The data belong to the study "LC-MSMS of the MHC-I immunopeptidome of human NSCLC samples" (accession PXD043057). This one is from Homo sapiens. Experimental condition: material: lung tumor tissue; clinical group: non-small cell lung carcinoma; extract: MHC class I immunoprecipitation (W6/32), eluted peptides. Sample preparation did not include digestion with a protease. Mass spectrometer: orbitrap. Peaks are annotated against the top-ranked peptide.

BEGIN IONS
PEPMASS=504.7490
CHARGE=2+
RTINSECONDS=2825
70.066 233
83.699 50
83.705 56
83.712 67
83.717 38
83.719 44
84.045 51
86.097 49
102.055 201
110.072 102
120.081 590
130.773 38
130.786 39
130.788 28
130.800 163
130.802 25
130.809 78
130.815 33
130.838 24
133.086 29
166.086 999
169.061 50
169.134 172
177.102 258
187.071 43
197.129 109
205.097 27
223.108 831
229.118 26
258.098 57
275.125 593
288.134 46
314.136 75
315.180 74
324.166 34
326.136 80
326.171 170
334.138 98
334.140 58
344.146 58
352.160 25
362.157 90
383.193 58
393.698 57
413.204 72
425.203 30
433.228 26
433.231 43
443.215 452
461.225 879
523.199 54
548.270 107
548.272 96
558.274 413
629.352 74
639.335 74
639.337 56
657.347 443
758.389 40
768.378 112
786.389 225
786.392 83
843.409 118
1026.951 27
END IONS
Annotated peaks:
  166.086 y1 +F
  223.108 y2 +G
  548.272 y5 +PVE
  275.125 b2 +HH
  362.157 b3 +S
  461.225 b4 +V
  558.274 b5 +P
  657.347 b6 +V
  786.389 b7 +E
  393.698 b7^2+
  843.409 b8 +G
  205.097 y2-H2O
  334.140 y3-H2O
  344.146 b3-H2O
  443.215 b4-H2O
  639.337 b6-H2O
  768.378 b7-H2O
  413.204 b8-H2O^2+
  433.231 a4
  629.352 a6
  758.389 a7
  169.061 int. EG-H2O
  169.134 int. VP-CO
  187.071 int. EG
  197.129 int. VP
  229.118 int. VE
  324.166 int. HSV
  326.171 int. PVE
  383.193 int. PVEG
  70.066 immonium P
  84.045 immonium E-H2O
  102.055 immonium E
  110.072 immonium H
  120.081 immonium F
Best candidate: HHSVPVEGF
Conf.: 0.99
PTMs: none
Chemical formula: C46H65N13O13
Theoretical neutral mass: 1007.4825 Da
Share of listed intensity explained: 80%
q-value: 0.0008
Organism: Homo sapiens
Residues whose order the peaks leave open: none